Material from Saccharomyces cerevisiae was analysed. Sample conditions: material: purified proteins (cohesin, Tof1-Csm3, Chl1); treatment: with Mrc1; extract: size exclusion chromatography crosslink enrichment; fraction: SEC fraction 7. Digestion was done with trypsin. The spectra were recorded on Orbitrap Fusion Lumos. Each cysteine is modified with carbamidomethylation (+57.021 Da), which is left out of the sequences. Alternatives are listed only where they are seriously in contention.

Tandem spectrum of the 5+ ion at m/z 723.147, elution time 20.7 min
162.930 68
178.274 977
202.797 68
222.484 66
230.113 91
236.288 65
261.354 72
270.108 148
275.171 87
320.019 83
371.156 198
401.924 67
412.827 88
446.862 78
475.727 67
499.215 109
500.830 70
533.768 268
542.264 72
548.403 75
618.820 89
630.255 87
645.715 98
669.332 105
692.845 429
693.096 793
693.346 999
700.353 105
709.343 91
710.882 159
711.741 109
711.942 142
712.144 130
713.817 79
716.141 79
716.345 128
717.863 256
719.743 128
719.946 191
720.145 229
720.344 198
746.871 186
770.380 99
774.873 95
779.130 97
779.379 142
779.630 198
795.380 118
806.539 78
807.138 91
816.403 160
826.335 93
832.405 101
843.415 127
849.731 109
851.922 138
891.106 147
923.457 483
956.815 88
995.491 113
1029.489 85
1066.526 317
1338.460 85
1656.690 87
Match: GPDTQMDVPPQTAHDEDKTQAIGIPQATHQEQK
ID confidence: 90%
Molecular formula: C151H239N45O56S; Share of listed intensity explained: 33%; Cleavages seen: 13 of 32; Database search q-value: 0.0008; Protein: Mediator of replication checkpoint protein 1 (MRC1, P25588); Protein positions: 239-271
Peak annotations: 270.11 [b_3], 275.17 [y_2], 371.16 [b_4], 499.22 [b_5], 533.77 [y_9++], 618.82 [y_11++], 630.26 [b_6], 669.33 [y_5], 710.88 [y_13++], 711.74 [y_32^5], 711.94 [y_32^5 M+1], 712.14 [y_32^5 M+2], 719.74 [p-NH3^5], 719.95 [p-NH3^5 M+1], 720.15 [p-NH3^5 M+2], 720.34 [p-NH3^5 M+3], 770.38 [y_6], 826.34 [b_8-H2O], 891.11 [y_24+++], 923.46 [y_25+++], 1066.53 [y_9]